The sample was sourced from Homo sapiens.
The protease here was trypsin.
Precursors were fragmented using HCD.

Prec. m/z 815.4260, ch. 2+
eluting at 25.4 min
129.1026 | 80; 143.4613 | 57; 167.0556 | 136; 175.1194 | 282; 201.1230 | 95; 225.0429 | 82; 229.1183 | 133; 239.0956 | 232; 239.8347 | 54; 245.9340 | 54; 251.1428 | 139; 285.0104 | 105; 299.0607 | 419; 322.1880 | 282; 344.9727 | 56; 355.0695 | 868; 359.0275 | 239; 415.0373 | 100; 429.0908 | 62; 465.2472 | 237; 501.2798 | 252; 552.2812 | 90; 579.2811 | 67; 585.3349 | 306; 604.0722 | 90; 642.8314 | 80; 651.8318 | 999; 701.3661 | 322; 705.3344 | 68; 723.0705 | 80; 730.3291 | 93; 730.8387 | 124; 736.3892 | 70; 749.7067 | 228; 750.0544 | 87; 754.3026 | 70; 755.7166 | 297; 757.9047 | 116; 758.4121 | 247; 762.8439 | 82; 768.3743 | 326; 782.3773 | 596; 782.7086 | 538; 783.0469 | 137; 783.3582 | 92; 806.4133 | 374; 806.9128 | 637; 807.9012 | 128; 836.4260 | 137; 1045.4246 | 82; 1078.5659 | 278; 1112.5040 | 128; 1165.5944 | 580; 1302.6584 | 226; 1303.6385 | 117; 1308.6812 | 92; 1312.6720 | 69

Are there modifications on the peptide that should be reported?
No reportable modification.

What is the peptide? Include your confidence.
DLVHSNKKEQEFR
Probability: 0.99
Also possible: none found

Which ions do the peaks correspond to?
y1 = 175.1194, y2 = 322.1880, y6 = 836.4260, y8 = 1078.5659, y9 = 1165.5944, y10 = 1302.6584, y10 2+ = 651.8318, y11 2+ = 701.3661, y12 2+ = 757.9047, b2 = 229.1183, b4 = 465.2472, b5 = 552.2812, y10-H2O 2+ = 642.8314, a2 = 201.1230, p-H2O 2+ = 806.4133, p-NH3 2+ = 806.9128

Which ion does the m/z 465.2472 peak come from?
That peak, m/z 465.2472, is b4: the first 4 residues (DLVH), charge 1+.

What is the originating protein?
Thyroid hormone receptor-associated protein 3 (THRAP3, Q9Y2W1), residues 596 to 608.

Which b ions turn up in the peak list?
b2, b4 and b5.